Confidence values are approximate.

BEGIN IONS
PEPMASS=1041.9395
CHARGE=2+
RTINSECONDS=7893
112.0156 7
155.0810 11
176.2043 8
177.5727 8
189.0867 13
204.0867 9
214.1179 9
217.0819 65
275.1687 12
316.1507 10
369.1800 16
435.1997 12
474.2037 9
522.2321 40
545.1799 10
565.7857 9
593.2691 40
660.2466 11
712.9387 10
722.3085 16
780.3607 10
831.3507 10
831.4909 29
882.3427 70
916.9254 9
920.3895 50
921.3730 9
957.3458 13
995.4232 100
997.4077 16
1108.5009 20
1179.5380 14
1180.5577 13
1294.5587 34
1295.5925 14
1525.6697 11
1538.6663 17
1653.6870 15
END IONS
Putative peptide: SEVNDDQDAILC[Carbamidomethyl]EASC[Carbamidomethyl]QK with an M+1 precursor (prob. 0.75) or SEVNDDQ[Deamidated]DAILC[Carbamidomethyl]EASC[Carbamidomethyl]QK (prob. 0.10)
Protein: Pygopus homolog 2 (PYGO2, Q9BRQ0); Protein positions: 335-352
Peak labels (first sequence): {"189.0867": "a2", "214.1179": "VN internal", "217.0819": "b2", "275.1687": "y2", "316.1507": "b3", "435.1997": "y3", "522.2321": "y4", "593.2691": "y5", "660.2466": "b6", "722.3085": "y6", "882.3427": "y7", "957.3458": "b9-17", "995.4232": "y8", "1108.5009": "y9", "1179.5380": "y10", "1294.5587": "y11"}

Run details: Taxonomy: Homo sapiens. Experimental condition: fraction: 03. Proteins were subjected to digestion with trypsin. Fragment ions were generated by HCD.